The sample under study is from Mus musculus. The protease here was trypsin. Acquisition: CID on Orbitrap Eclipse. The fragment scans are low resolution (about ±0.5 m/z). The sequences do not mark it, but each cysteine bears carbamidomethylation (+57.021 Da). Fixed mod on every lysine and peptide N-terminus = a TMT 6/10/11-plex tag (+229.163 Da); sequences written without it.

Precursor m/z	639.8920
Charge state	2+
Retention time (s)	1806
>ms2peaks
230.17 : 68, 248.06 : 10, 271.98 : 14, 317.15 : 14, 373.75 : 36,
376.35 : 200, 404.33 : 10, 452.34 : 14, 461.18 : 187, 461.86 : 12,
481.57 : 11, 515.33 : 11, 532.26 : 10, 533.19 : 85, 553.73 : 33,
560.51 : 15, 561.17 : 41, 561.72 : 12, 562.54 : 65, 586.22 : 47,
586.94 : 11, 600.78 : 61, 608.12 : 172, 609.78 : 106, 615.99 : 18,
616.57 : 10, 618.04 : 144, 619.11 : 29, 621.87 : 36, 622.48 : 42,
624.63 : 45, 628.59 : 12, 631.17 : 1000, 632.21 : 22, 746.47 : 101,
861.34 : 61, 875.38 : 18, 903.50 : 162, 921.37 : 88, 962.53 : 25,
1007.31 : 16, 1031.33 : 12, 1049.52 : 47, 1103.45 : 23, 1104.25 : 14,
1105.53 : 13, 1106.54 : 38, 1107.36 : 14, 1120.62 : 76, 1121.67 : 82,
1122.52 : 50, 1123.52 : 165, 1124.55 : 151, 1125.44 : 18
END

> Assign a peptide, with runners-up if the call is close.
1. SSETLRK (prob. 0.95)

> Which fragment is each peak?
376.35 -> y1, 746.47 -> y4, 373.75 -> y4^2, 962.53 -> y6, 533.19 -> b3, 903.50 -> b6, 631.17 -> prec-18^2

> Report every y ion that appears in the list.
y1, y4 and y6.

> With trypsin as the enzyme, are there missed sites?
Yes: after R6 (1 in all).

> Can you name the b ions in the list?
b3 and b6.